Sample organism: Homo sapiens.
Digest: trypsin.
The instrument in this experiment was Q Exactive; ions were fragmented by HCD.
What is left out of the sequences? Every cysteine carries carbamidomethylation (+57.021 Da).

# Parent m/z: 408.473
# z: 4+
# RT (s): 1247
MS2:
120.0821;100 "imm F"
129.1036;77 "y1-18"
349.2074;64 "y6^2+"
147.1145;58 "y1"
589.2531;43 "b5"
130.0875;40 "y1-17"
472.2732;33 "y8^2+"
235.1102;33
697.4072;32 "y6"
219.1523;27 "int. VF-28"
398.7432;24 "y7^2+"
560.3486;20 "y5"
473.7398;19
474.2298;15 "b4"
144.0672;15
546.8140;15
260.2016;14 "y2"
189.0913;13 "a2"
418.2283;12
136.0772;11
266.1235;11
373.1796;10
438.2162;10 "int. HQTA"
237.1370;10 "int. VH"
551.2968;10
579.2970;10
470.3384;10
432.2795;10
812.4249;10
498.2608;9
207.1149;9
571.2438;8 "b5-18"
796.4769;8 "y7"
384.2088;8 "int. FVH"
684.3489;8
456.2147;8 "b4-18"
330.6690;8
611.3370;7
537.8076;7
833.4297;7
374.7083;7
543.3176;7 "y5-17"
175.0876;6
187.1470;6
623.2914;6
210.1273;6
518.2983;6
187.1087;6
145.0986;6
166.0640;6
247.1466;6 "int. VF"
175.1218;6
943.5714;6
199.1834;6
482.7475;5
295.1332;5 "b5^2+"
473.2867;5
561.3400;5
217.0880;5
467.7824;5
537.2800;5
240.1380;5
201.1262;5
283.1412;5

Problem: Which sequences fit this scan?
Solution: {"DTKEDVFVHQTAIK": "99%"}

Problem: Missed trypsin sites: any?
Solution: Yes, 1: after K3.

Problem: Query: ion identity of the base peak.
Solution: m/z 120.0821 = imm F; the immonium ion of phenylalanine.